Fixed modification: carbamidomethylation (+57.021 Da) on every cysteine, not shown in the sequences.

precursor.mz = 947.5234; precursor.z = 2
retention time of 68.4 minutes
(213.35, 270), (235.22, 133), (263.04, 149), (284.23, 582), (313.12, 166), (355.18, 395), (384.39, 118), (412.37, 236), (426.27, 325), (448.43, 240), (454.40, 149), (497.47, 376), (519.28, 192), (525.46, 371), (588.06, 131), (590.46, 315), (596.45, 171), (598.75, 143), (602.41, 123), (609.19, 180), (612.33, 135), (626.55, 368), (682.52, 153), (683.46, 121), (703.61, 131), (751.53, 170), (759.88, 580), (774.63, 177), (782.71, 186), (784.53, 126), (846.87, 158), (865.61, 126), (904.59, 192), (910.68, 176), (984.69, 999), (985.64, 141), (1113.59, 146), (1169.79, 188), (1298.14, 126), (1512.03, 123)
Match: LVAVAAAEGQPIALAASGER
Reliability: secure
PTMs: none | Molecular formula: C82H140N24O27 | Explained intensity: 52% | Bonds covered: 14 of 19 | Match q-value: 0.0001 | Protein match: Molybdenum cofactor guanylyltransferase (mobA, A0A2N9AJ01) | Protein's organism: Methylorubrum extorquens
Assigned peaks:
m/z 448.43: y4
m/z 519.28: y5
m/z 590.46: y6
m/z 703.61: y7
m/z 774.63: y8
m/z 984.69: y10
m/z 1169.79: y12
m/z 1512.03: y16
m/z 213.35: b2
m/z 284.23: b3
m/z 454.40: b5
m/z 525.46: b6
m/z 596.45: b7
m/z 782.71: b9
m/z 910.68: b10
m/z 497.47: a6
m/z 985.64: y10 13C

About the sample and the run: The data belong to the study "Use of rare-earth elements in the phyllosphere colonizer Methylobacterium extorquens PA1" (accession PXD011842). Origin (species): Methylorubrum extorquens PA1. The proteins were cleaved with trypsin. Fragment spectra were generated by HCD and measured on Orbitrap Fusion. Low-resolution MS/MS; allow 0.5 m/z on fragment masses.